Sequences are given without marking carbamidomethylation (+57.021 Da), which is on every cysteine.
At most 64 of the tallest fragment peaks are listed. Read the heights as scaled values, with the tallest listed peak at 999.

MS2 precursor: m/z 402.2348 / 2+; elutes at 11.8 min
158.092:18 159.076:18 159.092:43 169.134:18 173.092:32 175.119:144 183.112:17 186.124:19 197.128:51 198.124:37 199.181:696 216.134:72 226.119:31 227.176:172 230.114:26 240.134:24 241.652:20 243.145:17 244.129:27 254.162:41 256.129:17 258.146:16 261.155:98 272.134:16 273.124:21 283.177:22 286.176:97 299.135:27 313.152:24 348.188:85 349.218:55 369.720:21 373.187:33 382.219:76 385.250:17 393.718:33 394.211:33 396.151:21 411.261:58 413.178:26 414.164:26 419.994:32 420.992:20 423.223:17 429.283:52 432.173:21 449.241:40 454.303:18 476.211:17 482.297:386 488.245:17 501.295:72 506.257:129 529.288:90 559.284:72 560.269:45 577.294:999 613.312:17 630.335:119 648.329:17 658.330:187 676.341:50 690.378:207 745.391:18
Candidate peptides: {"IIAGTSNK": "very strong, 99%"}
Modified residues: none | Monoisotopic mass: 802.4549 Da | Precursor mass error: +0.2 ppm | Matched intensity: 54% | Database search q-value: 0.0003 | Protein: Ribose-phosphate pyrophosphokinase (prs, O67556) | Taxon: Aquifex aeolicus | Measured neutral mass: 802.455 Da
Marked peaks: 159.076 -> internal GT, 199.181 -> a2, 227.176 -> b2, 230.114 -> internal AGT, 243.145 -> y2-H2O, 244.129 -> y2-NH3, 261.155 -> y2, 348.188 -> y3, 393.718 -> parent-NH3++, 449.241 -> y4, 488.245 -> y5-H2O, 506.257 -> y5, 559.284 -> y6-H2O, 560.269 -> y6-NH3, 577.294 -> y6, 690.378 -> y7

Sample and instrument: Source species: Aquifex aeolicus. Conditions of this sample: strain: VF5; material: cells; medium: SME mineral medium with H2/CO2 and thiosulfate; time: late exponential phase; extract: soluble fraction. Protease used: trypsin. Mass spectrometer: Q Exactive. Fragmentation method: HCD.